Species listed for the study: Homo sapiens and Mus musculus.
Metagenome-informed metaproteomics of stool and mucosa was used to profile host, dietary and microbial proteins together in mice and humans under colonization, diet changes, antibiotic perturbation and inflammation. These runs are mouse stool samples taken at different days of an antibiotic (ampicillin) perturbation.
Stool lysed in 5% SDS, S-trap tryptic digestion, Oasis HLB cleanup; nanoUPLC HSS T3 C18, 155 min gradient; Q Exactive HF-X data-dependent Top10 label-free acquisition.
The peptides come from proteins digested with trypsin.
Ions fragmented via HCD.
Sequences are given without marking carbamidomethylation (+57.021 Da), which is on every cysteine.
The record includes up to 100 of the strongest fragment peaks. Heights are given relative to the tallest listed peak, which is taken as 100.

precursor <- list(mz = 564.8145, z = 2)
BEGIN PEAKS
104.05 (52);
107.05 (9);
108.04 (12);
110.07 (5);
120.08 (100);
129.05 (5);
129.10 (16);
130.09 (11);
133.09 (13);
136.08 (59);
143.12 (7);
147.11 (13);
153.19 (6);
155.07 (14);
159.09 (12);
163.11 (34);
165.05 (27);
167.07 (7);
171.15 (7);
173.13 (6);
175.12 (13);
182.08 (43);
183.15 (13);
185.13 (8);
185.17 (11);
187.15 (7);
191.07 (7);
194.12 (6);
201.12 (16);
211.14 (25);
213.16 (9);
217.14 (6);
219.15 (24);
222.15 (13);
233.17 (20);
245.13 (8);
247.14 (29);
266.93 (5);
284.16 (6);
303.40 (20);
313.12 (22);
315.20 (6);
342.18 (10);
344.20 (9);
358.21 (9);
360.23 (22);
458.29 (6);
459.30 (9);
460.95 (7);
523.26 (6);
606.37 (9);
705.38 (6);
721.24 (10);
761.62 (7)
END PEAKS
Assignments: y1 = 182.08; y2 = 313.12; y4 = 523.26; b2 = 247.14; b3 = 360.23; b4 = 459.30; b5 = 606.37; a2 = 219.15; internal PL-28 = 183.15; internal VL-28 = 185.17; internal PL = 211.14; internal VL = 213.16; internal FP = 245.13; internal PLM = 342.18; internal VFP = 344.20; internal FPL = 358.21; immonium M = 104.05; immonium F = 120.08; immonium Y = 136.08
Interpretation: FVLVFPLMY
Confidence: very strong
PTMs: none
Formula: C59H85N9O11S
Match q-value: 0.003
Organism: Mus musculus
Observed mass: 1127.614 Da
Termini: one end was not made by the enzyme
Residues the ladder does not order: F1-V2, P6-L7